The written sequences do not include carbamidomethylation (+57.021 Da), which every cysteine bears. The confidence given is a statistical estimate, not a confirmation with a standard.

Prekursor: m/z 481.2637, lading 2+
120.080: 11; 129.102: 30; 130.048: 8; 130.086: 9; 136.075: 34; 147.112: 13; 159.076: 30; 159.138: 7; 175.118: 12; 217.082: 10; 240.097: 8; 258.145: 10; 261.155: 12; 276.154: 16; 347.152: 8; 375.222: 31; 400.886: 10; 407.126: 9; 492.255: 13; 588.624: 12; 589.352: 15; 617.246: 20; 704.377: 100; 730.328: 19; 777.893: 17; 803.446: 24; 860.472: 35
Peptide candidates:
  TGVDTIVEK (99%)
Modified residues: none
Elemental formula: C41H72N10O16
Calculated monoisotopic mass: 960.5128 Da
Error: +0.1 ppm
Cleavages seen: 7 of 8
From protein: Succinyl-CoA:3-ketoacid-coenzyme A transferase (GSPATT00021628001, A0DZJ4)
Location: 136-144
Residues whose order the peaks leave open: T5-I6
Peak labels:
120.080: 11 <n/a>; 129.102: 30 <y1-H2O>; 130.048: 8 <n/a>; 130.086: 9 <y1-NH3>; 136.075: 34 <n/a>; 147.112: 13 <y1>; 159.076: 30 <b2>; 159.138: 7 <n/a>; 175.118: 12 <n/a>; 217.082: 10 <internal-DT>; 240.097: 8 <n/a>; 258.145: 10 <b3>; 261.155: 12 <n/a>; 276.154: 16 <y2>; 347.152: 8 <n/a>; 375.222: 31 <y3>; 400.886: 10 <n/a>; 407.126: 9 <n/a>; 492.255: 13 <n/a>; 588.624: 12 <n/a>; 589.352: 15 <y5>; 617.246: 20 <n/a>; 704.377: 100 <y6>; 730.328: 19 <n/a>; 777.893: 17 <n/a>; 803.446: 24 <y7>; 860.472: 35 <y8>

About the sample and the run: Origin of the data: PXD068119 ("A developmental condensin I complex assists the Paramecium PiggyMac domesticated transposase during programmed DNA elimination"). The sample analysed here came from Paramecium tetraurelia. The study asks how the Paramecium PiggyMac (Pgm) domesticated transposase and its PgmL partners are targeted during programmed DNA elimination. Proximity labelling proteomes of Pgm and PgmL4a revealed condensin I subunits, and immunoprecipitations of a developmental condensin tested its physical links to the cleavage machinery. Protease used: trypsin. MS instrument: timsTOF Pro 2.